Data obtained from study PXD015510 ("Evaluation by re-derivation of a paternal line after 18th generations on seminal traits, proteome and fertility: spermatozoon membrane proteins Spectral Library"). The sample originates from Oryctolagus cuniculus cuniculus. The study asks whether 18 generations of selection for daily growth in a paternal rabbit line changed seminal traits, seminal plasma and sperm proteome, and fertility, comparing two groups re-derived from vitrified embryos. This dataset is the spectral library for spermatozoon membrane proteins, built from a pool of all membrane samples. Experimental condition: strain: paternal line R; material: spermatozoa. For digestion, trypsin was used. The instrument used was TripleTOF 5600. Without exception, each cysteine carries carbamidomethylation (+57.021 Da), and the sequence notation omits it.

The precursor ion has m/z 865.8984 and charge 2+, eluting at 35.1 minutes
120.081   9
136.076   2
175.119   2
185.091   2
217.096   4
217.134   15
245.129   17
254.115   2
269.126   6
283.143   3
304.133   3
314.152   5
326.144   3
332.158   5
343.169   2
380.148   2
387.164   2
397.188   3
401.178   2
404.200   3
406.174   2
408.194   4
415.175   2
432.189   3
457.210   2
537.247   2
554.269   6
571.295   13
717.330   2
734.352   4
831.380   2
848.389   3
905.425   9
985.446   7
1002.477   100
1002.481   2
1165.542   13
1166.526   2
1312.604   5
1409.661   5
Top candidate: FSSPFYPGNYPNNAR (0.99)
Mods: none
Theoretical neutral mass: 1729.7849 Da
Mass error: -1.5 ppm
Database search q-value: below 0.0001
Source protein: Scavenger receptor cysteine-rich domain-containing protein DMBT1 (Dmbt1, Q95218)
Position in protein: 1203-1217
Taxon: Oryctolagus cuniculus
Neutral mass: 1729.782 Da
Residues whose order the peaks leave open: F1-S3, P11-A14
Annotation:
mz,ion
120.081,imm(F)
136.076,imm(Y)
175.119,y1
185.091,internal SP
217.096,b2-H2O
217.134,internal PF-CO
245.129,internal PF
269.126,internal PGN
304.133,b3-H2O
314.152,internal SPF-H2O
326.144,internal PNN
332.158,internal SPF
343.169,y3-NH3
401.178,b4-H2O
408.194,internal PFY
432.189,internal YPGN
457.210,y4-NH3
554.269,y5-NH3
571.295,y5
717.330,y6-NH3
734.352,y6
831.380,y7-NH3
848.389,y7
905.425,y8
985.446,y9-NH3
1002.477,y9
1165.542,y10
1312.604,y11
1409.661,y12